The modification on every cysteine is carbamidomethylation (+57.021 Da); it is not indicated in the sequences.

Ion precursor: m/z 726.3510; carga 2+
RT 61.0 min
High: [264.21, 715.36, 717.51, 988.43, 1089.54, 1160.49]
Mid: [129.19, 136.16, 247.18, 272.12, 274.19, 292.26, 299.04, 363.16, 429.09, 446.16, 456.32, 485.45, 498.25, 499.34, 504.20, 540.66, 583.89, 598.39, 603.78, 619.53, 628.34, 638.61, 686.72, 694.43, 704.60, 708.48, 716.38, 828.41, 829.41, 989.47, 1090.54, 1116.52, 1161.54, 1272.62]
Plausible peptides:
  QYATCLSENLPR | confident
Mods: only the fixed ones; Molecular formula: C61H98N18O21S; Theoretical neutral mass: 1450.6875 Da; Precursor mass error: -0.0 ppm; Intensity explained: 68%; From protein: Vitamin K-dependent gamma-carboxylase (ggcx, A0A8M1RIV5); Taxon: Danio rerio; Stretches of unproven order: Q1-Y2, N9-L10, P11-R12
Fragment ions: 717.51 precursor-H2O++ | 715.36 y6+ | 1089.54 y9+ | 1160.49 y10+ | 988.43 y8+ | 264.21 a2+ | 989.47 y8+ isotope | 828.41 y7+ | 363.16 b3+ | 1161.54 y10+ isotope | 716.38 y6+ isotope | 1090.54 y9+ isotope | 499.34 y4+ | 272.12 y2+ | 274.19 b2-H2O+ | 136.16 imm Y | 446.16 b4-H2O+ | 829.41 y7+ isotope | 628.34 y5+ | 292.26 b2+

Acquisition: The origin of the sample is Danio rerio. Embryos dissociated with collagenase I; exosomes isolated from supernatant by ultracentrifugation; GFP-trap enrichment; nanoLC C18 100 min gradient on Orbitrap Fusion, HCD with ion trap MS2. Proteins were subjected to digestion with trypsin. The instrument in this experiment was LTQ Orbitrap; ions were fragmented by HCD. Fragments were measured at unit resolution, so match them within 0.5 m/z.